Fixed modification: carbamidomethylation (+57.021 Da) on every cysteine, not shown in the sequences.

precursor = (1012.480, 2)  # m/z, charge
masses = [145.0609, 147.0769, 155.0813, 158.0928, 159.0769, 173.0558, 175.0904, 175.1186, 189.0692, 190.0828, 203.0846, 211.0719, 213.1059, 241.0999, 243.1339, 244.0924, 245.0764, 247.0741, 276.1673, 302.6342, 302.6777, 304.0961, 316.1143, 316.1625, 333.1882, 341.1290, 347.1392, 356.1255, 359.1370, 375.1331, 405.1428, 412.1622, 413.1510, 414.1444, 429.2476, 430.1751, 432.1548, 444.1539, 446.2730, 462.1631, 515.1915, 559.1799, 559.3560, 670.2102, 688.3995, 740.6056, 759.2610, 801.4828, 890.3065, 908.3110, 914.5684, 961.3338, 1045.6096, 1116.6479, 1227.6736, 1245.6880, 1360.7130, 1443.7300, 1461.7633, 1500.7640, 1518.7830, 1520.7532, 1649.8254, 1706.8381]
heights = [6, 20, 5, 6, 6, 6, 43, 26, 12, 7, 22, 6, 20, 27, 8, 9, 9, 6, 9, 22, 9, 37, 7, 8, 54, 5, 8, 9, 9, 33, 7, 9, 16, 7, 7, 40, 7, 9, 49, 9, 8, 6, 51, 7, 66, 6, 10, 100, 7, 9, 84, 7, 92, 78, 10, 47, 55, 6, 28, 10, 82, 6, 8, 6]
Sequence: AMDGMGTDEAMIIEILGTR
Est. probability: 0.99
Elemental formula: C83H142N22O30S3
Calculated monoisotopic mass: 2022.9424 Da
Share of listed intensity explained: 79%
Bonds covered: 17 of 18
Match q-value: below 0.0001
Source protein: Annexin (EmuJ_000041200, A0A087VWP5)
Location: 34-52
Organism: Echinococcus multilocularis
Observed mass: 2022.945 Da
Marked peaks:
m/z 801.4828: y7
m/z 1045.6096: y9
m/z 914.5684: y8
m/z 1518.7830: y14
m/z 1116.6479: y10
m/z 688.3995: y6
m/z 1360.7130: y12
m/z 333.1882: y3
m/z 559.3560: y5
m/z 446.2730: y4
m/z 1245.6880: y11
m/z 175.0904: a2
m/z 304.0961: internal MDG
m/z 375.1331: b4
m/z 1461.7633: y13
m/z 175.1186: y1
m/z 203.0846: b2
m/z 189.0692: internal GM
m/z 1227.6736: y11-H2O
m/z 1500.7640: y14-H2O
m/z 908.3110: b9
m/z 245.0764: internal DE
m/z 276.1673: y2
m/z 1649.8254: y15
m/z 316.1625: y3-NH3
m/z 243.1339: internal IE
m/z 347.1392: a4
m/z 316.1143: internal DEA
m/z 890.3065: b9-H2O
m/z 961.3338: b10-H2O
m/z 429.2476: y4-NH3
m/z 405.1428: internal MGTD
m/z 247.0741: internal MD
m/z 145.0609: internal DG-CO
m/z 173.0558: internal DG
m/z 158.0928: y1-NH3
m/z 159.0769: internal GT
m/z 1706.8381: y16

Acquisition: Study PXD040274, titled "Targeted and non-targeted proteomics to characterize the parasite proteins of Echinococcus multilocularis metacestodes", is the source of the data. Derived from Echinococcus multilocularis. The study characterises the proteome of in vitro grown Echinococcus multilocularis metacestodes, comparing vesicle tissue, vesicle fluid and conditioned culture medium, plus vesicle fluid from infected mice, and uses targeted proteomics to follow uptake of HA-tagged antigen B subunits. The sample: material: metacestode vesicle tissue; method: nanoLC C18, Q Exactive, data-dependent label-free. Digestion was done with trypsin. Fragmentation was done with HCD.